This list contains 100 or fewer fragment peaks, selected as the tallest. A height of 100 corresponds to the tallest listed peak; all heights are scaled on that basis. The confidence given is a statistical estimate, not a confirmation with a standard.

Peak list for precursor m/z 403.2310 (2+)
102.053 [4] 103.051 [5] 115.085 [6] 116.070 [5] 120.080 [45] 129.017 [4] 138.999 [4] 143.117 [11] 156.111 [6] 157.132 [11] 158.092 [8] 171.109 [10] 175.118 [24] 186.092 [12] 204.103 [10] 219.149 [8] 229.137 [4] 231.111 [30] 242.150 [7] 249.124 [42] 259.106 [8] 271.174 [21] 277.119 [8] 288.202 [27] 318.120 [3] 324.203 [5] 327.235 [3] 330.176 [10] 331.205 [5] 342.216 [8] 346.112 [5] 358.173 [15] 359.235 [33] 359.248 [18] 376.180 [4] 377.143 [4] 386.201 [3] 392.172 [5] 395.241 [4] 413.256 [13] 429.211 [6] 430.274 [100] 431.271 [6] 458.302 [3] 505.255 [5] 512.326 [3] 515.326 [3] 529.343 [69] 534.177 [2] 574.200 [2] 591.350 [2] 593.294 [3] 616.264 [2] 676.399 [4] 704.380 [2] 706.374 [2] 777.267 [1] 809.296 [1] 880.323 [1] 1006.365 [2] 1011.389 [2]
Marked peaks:
102.05  a1
120.08  F immonium
143.12  int VA-28
158.09  y1-17
171.11  int VA
175.12  y1
242.15  int VAA
249.12  a2
259.11  b2-18
271.17  y2-17
277.12  b2
288.20  y2
342.22  y3-17
358.17  b3-18
359.24  y3
376.18  b3
413.26  y4-17
429.21  b4-18
430.27  y4
431.27  y4 iso1
512.33  y5-17
529.34  y5
676.40  y6
Peptide call: EFVAALR
Match confidence: high, 99%
Molecular formula: C37H60N10O10 | Theoretical neutral mass: 804.4494 Da | Share of listed intensity explained: 70%

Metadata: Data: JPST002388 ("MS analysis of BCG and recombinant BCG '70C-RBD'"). The digest was prepared with trypsin. Acquired on TripleTOF 5600.